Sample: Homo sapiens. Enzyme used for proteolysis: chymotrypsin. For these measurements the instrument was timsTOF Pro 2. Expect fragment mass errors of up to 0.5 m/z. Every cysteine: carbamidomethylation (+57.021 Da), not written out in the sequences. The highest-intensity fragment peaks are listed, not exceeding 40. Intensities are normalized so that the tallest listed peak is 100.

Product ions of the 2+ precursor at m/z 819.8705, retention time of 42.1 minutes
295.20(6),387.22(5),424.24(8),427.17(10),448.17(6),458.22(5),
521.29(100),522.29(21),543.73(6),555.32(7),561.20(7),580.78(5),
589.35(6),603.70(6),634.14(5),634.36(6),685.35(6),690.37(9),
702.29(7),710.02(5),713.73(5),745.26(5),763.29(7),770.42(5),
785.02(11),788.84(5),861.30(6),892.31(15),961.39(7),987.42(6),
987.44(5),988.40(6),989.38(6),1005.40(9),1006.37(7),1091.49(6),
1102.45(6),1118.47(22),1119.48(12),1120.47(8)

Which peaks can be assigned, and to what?
- y2 +YL, 295.20
- y3 +E, 424.24
- y4 +P, 521.29
- y5 +I, 634.36
- b5, 634.14
- b6 +E, 763.29
- b7 +E, 892.31
- b8 +L, 1005.40
- b9 +I, 1118.47
- b6-H2O, 745.26
- b8-NH3, 988.40
- y4 isotope, 522.29
- b8 isotope, 1006.37
- b9 isotope, 1119.48

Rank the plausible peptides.
#1 IMDNCEELIPEYL (99%)